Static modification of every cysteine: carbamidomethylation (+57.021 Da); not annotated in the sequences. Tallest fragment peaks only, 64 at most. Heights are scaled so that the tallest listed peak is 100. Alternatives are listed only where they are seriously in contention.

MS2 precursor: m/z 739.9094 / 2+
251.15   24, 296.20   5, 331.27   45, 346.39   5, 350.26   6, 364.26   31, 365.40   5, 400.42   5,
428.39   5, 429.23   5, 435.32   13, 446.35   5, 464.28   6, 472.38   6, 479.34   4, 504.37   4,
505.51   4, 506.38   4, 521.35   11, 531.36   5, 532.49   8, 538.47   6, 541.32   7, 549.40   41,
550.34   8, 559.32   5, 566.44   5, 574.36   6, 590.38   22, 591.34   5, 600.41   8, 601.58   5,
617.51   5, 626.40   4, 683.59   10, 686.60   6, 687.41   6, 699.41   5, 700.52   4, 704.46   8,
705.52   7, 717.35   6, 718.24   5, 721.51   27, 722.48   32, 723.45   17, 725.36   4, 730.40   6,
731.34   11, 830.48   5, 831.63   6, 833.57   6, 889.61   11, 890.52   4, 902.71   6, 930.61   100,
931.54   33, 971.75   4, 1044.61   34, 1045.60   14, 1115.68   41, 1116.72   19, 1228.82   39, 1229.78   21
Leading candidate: LHIANPSGVGSGTLR (very high, 99%)
PTMs: none
Elemental formula: C63H107N21O20
Theoretical neutral mass: 1477.8001 Da
Error: +2.8 ppm
Explained intensity: 63%
Bonds covered: 8 of 14
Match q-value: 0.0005
From protein: P/Homo B domain-containing protein (MXAN_2851, Q1D8G1)
Residues: 439-453
Observed mass: 1477.804 Da
Order taken from the database: S7-V9, G10-S11, G12-R15
Peak identities:
* 251.15 = b2
* 346.39 = b3-H2O
* 364.26 = b3
* 365.40 = b3 isotope
* 428.39 = y4-H2O
* 435.32 = b4
* 446.35 = y4
* 521.35 = a5
* 531.36 = b5-H2O
* 532.49 = b5-NH3
* 549.40 = b5
* 550.34 = b5 isotope
* 590.38 = y6
* 591.34 = y6 isotope
* 683.59 = y14^2+
* 833.57 = y9
* 889.61 = b9
* 890.52 = b9 isotope
* 930.61 = y10
* 931.54 = y10 isotope
* 1044.61 = y11
* 1045.60 = y11 isotope
* 1115.68 = y12
* 1116.72 = y12 isotope
* 1228.82 = y13
* 1229.78 = y13 isotope

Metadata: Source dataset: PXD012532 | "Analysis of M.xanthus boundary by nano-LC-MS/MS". The sample is from Myxococcus xanthus DK 1622. Sample details: strain: DK1622; material: colony cells from interaction zone; medium: CTT agar (1.5%); pairing: wild type with wild type (non-boundary); genotype: wild type. Enzyme used for proteolysis: trypsin. Fragmentation by CID; spectra measured on LTQ Orbitrap Velos. Expect fragment mass errors of up to 0.5 m/z.